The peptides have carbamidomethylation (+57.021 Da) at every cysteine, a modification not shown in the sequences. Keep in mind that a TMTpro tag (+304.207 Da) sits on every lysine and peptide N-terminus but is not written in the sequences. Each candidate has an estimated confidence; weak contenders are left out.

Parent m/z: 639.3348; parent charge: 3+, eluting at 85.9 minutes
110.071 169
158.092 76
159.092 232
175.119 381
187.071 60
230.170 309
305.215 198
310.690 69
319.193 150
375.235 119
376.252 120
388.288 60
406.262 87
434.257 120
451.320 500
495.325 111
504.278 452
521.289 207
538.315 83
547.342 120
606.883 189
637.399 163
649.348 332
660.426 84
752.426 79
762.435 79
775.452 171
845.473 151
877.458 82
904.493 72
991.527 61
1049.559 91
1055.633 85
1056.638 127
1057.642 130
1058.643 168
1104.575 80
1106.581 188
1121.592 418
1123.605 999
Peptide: TDQLDGETDWK [99%]
Formula: C71[13C]14H132N16[15N]4O29
Error: +0.3 ppm
Share of listed intensity explained: 28%
Observed mass: 1914.983 Da
Order not shown by the fragments: G6-T8
What each peak is: 159.092 [imm(W)], 305.215 [cleaved tag], 310.690 [y2-NH3²⁺], 406.262 [b1], 451.320 [y1], 521.289 [b2], 637.399 [y2], 649.348 [b3], 752.426 [y3], 762.435 [b4], 877.458 [b5]
Likely also present: EILDESLR, 2+, precursor 639.86. Ions: 175.119 [y1], 375.235 [y3], 504.278 [y4], 547.342 [b2], 660.426 [b3], 775.452 [b4], 845.473 [y7], 904.493 [b5], 991.527 [b6]

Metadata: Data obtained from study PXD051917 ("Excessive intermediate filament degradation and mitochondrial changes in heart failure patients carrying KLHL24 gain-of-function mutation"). Sample source (organism): Homo sapiens. Cardiomyocytes were lysed in SDS, reduced, alkylated, digested with trypsin, labelled with TMTpro, pooled and split into 20 high-pH fractions. FFPE heart tissue was digested label-free. Both were run on nanoLC C18 with Orbitrap Exploris 480 DDA. Proteins were subjected to digestion with trypsin. Instrument: Orbitrap Exploris 480, HCD.